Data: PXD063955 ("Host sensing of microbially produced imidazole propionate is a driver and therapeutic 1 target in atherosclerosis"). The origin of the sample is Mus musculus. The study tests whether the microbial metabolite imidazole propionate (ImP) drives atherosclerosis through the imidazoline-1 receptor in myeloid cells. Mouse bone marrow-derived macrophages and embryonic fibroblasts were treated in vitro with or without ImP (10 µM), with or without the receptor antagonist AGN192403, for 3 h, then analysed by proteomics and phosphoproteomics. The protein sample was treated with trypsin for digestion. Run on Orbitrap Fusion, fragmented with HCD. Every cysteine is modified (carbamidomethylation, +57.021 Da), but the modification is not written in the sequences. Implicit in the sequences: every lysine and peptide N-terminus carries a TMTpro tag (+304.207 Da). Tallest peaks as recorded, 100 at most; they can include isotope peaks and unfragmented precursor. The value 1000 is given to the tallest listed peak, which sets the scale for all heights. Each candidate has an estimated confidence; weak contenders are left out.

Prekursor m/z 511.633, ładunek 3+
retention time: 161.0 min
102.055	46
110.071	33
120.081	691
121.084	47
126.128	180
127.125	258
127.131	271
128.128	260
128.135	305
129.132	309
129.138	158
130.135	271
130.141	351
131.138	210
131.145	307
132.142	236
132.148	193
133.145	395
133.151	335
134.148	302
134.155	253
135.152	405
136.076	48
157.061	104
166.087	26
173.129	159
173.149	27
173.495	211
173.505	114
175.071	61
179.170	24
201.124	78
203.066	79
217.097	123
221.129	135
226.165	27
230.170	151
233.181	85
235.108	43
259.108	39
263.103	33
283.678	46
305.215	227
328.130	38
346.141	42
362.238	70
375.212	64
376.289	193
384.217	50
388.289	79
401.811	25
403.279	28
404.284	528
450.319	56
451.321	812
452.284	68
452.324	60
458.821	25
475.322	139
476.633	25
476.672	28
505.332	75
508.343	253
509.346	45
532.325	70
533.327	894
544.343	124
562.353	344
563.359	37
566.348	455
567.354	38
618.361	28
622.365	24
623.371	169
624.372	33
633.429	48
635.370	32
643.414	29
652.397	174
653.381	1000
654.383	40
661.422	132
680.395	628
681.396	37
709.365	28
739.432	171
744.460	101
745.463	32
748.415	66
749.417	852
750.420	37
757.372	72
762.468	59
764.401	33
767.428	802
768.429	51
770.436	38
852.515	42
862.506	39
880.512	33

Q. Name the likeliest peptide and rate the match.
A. VEFSISDK
ID confidence: high, 99%

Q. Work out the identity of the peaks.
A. 102.06 [immonium E], 120.08 [immonium F], 121.08 [immonium F M+1], 126.13 [reporter ion], 127.13 [reporter ion], 127.13 [reporter ion], 128.13 [reporter ion], 128.14 [reporter ion], 129.13 [reporter ion], 129.14 [reporter ion], 130.14 [reporter ion], 130.14 [reporter ion], 131.14 [reporter ion], 131.15 [reporter ion], 132.14 [reporter ion], 132.15 [reporter ion], 133.15 [reporter ion], 133.15 [reporter ion], 134.15 [reporter ion], 134.16 [reporter ion], 135.15 [reporter ion], 173.13 [internal-SI-CO], 175.07 [internal-SD-CO], 201.12 [internal-SI], 203.07 [internal-SD], 217.10 [internal-FS-H2O], 226.17 [y1++], 235.11 [internal-FS], 283.68 [y2++], 305.22 [cleaved tag], 376.29 [a1], 404.28 [b1], 451.32 [y1], 452.32 [y1 M+1], 505.33 [a2], 533.33 [b2], 566.35 [y2], 567.35 [y2 M+1], 635.37 [y3-H2O], 652.40 [a3], 653.38 [y3], 654.38 [y3 M+1], 680.40 [b3], 681.40 [b3 M+1], 739.43 [a4], 749.42 [b4-H2O], 750.42 [b4-H2O M+1], 767.43 [b4], 768.43 [b4 M+1], 852.52 [a5], 862.51 [b5-H2O], 880.51 [b5]
Looks chimeric with: GLSVTFDGK/3 at m/z 511.31, with 475.32 [b2], 508.34 [y2], 562.35 [b3], 623.37 [y3], 661.42 [b4], 762.47 [b5], 770.44 [y4]